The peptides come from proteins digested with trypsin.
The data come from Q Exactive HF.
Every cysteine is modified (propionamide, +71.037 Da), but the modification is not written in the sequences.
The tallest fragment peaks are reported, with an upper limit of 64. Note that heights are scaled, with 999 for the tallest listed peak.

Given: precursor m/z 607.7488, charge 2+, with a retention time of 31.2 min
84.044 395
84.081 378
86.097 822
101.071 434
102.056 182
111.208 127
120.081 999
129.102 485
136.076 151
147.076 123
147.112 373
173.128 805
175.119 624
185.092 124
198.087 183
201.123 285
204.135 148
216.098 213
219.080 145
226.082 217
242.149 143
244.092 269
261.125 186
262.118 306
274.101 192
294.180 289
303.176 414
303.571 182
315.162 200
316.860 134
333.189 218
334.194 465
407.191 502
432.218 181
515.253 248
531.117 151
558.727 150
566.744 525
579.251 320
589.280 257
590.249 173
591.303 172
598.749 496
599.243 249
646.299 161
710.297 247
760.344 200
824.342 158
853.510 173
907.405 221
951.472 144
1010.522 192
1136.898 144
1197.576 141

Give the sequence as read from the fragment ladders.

The neutral mass calculated from the precursor m/z 607.7488 and charge 2+ is 1213.483 Da.

The y series goes from the C-terminus, and its starting value is water plus a proton (19.018):
y1 175.119: +156.101 = R
y2 303.176: +128.057 = Q
y3 432.218: +129.042 = E
y4 579.251: +147.033 = M(+15.99)
y5 710.297: +131.046 = M
y6 824.342: +114.045 = N
From the last y ion to the whole peptide (MH+): 390.15 = a gap (residues unknown)

That gives <gap 390.15>NMM[Oxidation]EQR; these steps do not settle the rest.

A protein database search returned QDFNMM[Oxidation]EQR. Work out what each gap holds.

- QDF: calculated 390.154, observed 390.15
The whole peptide comes to 1213.486 Da, against 1213.483 measured.

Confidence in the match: 90%
Other contenders: QDFNM[Oxidation]MEQR (confidence 5%)
Annotation (top candidate): imm(E-H2O) = 84.044 | a1+ = 101.071 | imm(E) = 102.056 | imm(F) = 120.081 | y1+ = 175.119 | a2+ = 216.098 | b2-H2O+ = 226.082 | b2+ = 244.092 | y2+ = 303.176 | y3+ = 432.218 | y4-CH4SO+ = 515.253 | y4+ = 579.251 | precursor-H2O++ = 598.749 | precursor-NH3++ = 599.243 | y5-CH4SO+ = 646.299 | y5+ = 710.297 | y6-CH4SO+ = 760.344 | y6+ = 824.342 | y7-CH4SO+ = 907.405